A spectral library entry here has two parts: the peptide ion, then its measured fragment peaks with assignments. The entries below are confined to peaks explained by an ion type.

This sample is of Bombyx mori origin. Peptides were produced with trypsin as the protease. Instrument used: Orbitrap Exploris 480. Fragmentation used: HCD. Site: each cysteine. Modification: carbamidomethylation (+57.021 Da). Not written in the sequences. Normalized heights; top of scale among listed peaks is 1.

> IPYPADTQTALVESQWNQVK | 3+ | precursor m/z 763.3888
[159.092:0.34] (imm W)
[183.149:0.19] (a2)
[211.144:0.19] (b2)
[228.171:0.91] (y2-H2O)
[246.182:0.25] (y2)
[429.187:0.20] (internal QWN)
[488.284:0.50] (y4)
[657.326:0.33] (b6)
[674.365:0.65] (y5)
[758.379:0.17] (b7)
[802.418:0.27] (y6)
[886.435:0.33] (b8)
[889.455:0.89] (y7)
[969.471:0.51] (b9-H2O)
[987.479:0.24] (b9)
[1000.478:0.19] (y8-H2O)
[1001.470:0.21] (y8-NH3)
[1018.496:1.00] (y8)
[1040.516:0.37] (b10-H2O)
[1117.566:0.56] (y9)
[1171.602:0.52] (b11)
[1230.643:0.24] (y10)
Est. probability: 99%

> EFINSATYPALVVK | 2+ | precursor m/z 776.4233
[169.097:0.11] (internal PA)
[202.083:0.18] (internal NS)
[228.135:0.20] (internal IN)
[246.181:0.17] (y2)
[249.124:1.00] (a2)
[259.108:0.25] (b2-H2O)
[273.119:0.05] (internal NSA)
[277.119:0.88] (b2)
[282.182:0.22] (internal PAL)
[297.157:0.05] (internal INS-H2O)
[315.167:0.07] (internal INS)
[345.250:0.15] (y3)
[372.191:0.20] (b3-H2O)
[381.250:0.25] (internal PALV)
[390.201:0.17] (b3)
[458.334:0.09] (y4)
[480.318:0.11] (internal PALVV)
[573.265:0.07] (b5-H2O)
[626.425:0.68] (y6)
[789.489:0.28] (y7)
[890.539:0.36] (y8)
[961.578:0.23] (y9)
[1048.609:0.25] (y10)
[1145.631:0.13] (y11-NH3)
[1162.648:0.33] (y11)
[1275.728:0.06] (y12)
Est. probability: 99%

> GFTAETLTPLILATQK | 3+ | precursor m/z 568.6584
[155.082:0.08] (internal TA-H2O)
[173.093:0.20] (internal TA)
[177.103:1.00] (a2)
[183.149:0.51] (internal PL-CO)
[185.129:0.08] (internal LA)
[187.144:0.11] (internal TL-CO)
[199.181:0.16] (internal LI-CO)
[201.087:0.08] (internal AE)
[205.097:0.30] (b2)
[211.144:0.45] (internal PL)
[215.139:0.17] (internal TL)
[227.176:0.17] (internal LI)
[230.114:0.12] (internal TQ)
[257.162:0.08] (y2-H2O)
[258.145:0.14] (y2-NH3)
[275.173:0.14] (y2)
[284.124:0.10] (internal TAE-H2O)
[288.135:0.17] (b3-H2O)
[302.135:0.17] (internal TAE)
[306.145:0.15] (b3)
[316.188:0.06] (internal TLT)
[324.229:0.18] (internal PLI)
[359.169:0.09] (b4-H2O)
[376.223:0.31] (y3)
[429.245:0.09] (y4-H2O)
[437.314:0.08] (internal PLIL)
[442.284:0.24] (y8++)
[447.257:0.52] (y4)
[488.217:0.06] (b5-H2O)
[508.347:0.06] (internal PLILA)
[542.332:0.08] (y5-H2O)
[560.342:0.68] (y5)
[589.255:0.13] (b6-H2O)
[673.425:0.61] (y6)
[702.348:0.16] (b7-H2O)
[786.516:0.23] (y7)
[803.394:0.19] (b8-H2O)
[883.564:0.69] (y8)
[984.613:0.12] (y9)
Est. probability: 99%

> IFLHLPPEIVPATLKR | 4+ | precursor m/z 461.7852
[158.093:0.14] (y1-NH3)
[175.119:0.29] (y1)
[233.166:0.13] (a2)
[261.160:0.07] (b2)
[324.156:0.12] (internal PPE)
[334.216:0.07] (y6-H2O++)
[340.188:0.11] (internal PEI)
[343.222:0.35] (y6++)
[364.236:0.10] (internal LHL)
[398.222:0.15] (internal FLH)
[437.239:0.14] (internal LPPE)
[483.308:0.12] (a4)
[493.296:0.18] (b4-H2O)
[511.305:0.27] (b4)
[517.347:0.16] (y4)
[536.309:0.09] (internal PPEIV)
[588.386:0.21] (y5)
[610.871:0.06] (y11++)
[624.388:0.12] (b5)
[668.411:0.06] (y6-NH3)
[685.438:1.00] (y6)
[784.499:0.08] (y7)
[897.587:0.06] (y8)
[947.539:0.10] (b8)
Est. probability: 99%

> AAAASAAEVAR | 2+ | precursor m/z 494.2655
[112.087:0.07] (imm R-NH3)
[115.087:0.68] (a2)
[131.082:0.06] (internal AS-CO)
[143.082:1.00] (b2)
[158.092:0.09] (y1-NH3)
[159.077:0.10] (internal AS)
[175.119:0.43] (y1)
[186.124:0.06] (a3)
[212.103:0.10] (internal AAS-H2O)
[214.119:0.70] (b3)
[230.113:0.09] (internal AAS)
[257.162:0.07] (a4)
[285.157:0.08] (b4)
[301.152:0.06] (internal AAAS)
[345.225:0.13] (y3)
[354.177:0.10] (b5-H2O)
[474.270:0.17] (y4)
[545.304:0.45] (y5)
[616.342:0.39] (y6)
[703.375:0.97] (y7)
[774.411:0.65] (y8)
[845.450:0.42] (y9)
Est. probability: 99%